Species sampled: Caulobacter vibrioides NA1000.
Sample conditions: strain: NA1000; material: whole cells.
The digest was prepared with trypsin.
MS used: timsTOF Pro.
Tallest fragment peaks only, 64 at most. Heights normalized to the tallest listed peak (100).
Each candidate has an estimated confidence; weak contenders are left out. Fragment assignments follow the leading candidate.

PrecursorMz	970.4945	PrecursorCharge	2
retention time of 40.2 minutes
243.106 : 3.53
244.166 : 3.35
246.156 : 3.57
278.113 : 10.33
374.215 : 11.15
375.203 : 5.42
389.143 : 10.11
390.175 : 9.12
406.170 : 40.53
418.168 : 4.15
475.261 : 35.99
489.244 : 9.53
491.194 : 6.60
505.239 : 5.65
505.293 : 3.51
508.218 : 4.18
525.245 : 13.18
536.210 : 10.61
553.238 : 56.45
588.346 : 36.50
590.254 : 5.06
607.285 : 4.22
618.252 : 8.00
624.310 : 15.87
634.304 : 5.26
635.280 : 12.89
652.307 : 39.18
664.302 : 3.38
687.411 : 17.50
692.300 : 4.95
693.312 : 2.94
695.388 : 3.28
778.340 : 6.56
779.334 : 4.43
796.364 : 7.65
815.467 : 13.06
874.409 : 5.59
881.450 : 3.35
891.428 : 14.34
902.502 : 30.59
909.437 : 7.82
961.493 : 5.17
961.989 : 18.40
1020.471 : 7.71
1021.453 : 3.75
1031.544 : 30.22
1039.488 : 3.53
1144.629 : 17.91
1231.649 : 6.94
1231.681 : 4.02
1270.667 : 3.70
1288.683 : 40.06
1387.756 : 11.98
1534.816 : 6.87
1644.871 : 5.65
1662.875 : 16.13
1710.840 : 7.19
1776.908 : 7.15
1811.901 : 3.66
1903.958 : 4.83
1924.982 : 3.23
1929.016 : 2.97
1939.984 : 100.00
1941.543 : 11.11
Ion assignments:
m/z 243.11: NQ internal
m/z 246.16: y2
m/z 278.11: b2
m/z 374.22: y3
m/z 375.20: QFV internal
m/z 389.14: b3-NH3
m/z 390.18: NQF internal
m/z 406.17: b3
m/z 475.26: y4
m/z 489.24: NQFV internal
m/z 525.25: a4
m/z 536.21: b4-NH3
m/z 553.24: b4
m/z 588.35: y5
m/z 624.31: a5
m/z 635.28: b5-NH3
m/z 652.31: b5
m/z 687.41: y6
m/z 692.30: b6-NH3
m/z 779.33: b7-NH3
m/z 796.36: b7
m/z 815.47: y7
m/z 881.45: a8
m/z 891.43: b8-H2O
m/z 902.50: y8
m/z 909.44: b8
m/z 961.49: prec-H2O++
m/z 961.99: prec-NH3++
m/z 1020.47: b9-H2O
m/z 1021.45: b9-NH3
m/z 1031.54: y9
m/z 1144.63: y10
m/z 1270.67: y12-H2O
m/z 1288.68: y12
m/z 1387.76: y13
m/z 1534.82: y14
m/z 1644.87: y15-H2O
m/z 1662.88: y15
m/z 1776.91: y16
m/z 1939.98: prec
Top hit: YNQFVGSLESQVLTQAR, probability 0.99
Modifications: none
Theoretical neutral mass: 1938.9799 Da
Species: Caulobacter vibrioides
Neutral mass: 1938.974 Da
Order not fixed by the main ion series: G6-S7, A16-R17